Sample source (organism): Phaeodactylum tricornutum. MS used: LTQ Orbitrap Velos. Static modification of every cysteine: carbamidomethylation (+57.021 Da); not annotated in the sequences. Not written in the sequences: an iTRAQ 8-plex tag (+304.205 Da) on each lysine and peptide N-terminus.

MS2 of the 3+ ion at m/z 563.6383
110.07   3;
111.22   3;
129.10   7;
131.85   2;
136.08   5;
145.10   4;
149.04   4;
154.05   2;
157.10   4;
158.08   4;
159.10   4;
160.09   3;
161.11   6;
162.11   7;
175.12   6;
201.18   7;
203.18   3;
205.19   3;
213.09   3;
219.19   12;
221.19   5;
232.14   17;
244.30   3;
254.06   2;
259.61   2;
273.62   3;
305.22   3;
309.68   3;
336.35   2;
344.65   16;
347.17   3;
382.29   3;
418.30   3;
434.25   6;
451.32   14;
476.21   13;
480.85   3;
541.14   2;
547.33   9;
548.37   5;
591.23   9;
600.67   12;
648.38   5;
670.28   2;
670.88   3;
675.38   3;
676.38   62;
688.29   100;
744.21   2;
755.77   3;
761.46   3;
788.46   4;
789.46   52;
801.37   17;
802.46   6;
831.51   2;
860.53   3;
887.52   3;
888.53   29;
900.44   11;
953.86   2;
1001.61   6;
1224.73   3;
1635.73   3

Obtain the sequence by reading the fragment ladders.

Precursor m/z 563.6383 at 3+ works out to 1687.893 Da neutral mass.

We read the y series from the C-terminus, starting from water plus a proton (19.018):
y1 175.12: +156.10 = R
y2 232.14: +57.02 = G
y3 347.17: +115.03 = D
y4 476.21: +129.04 = E
y5 591.23: +115.02 = D
y6 688.29: +97.06 = P
y7 801.37: +113.08 = L/I
y8 900.44: +99.07 = V
Delta mass, final y ion to intact peptide (MH+): 788.46 = an unresolved gap

From a start of one proton (1.007), the b ions read from the N-terminal end:
b1 434.25: +433.24 = E with the terminal +304.21
b2 547.33: +113.08 = L/I
b3 676.38: +129.05 = E
b4 789.46: +113.08 = L/I
b5 888.53: +99.07 = V
b6 1001.61: +113.08 = L/I

The peptide assignment is ELEIVIPDEDGR, for which the calculated mass is 1687.894 Da. The mass differences alone cannot distinguish L from I.

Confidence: firm, 99%
Fragment ions:
y1: 175.12
y2: 232.14
y3: 347.17
y4: 476.21
y5: 591.23
y6: 688.29
y6^2: 344.65
y7: 801.37
y8: 900.44
b1: 434.25
b2: 547.33
b3: 676.38
b4: 789.46
b5: 888.53
b6: 1001.61
a3: 648.38
a4: 761.46
a5: 860.53
PD internal: 213.09
cleaved tag: 305.22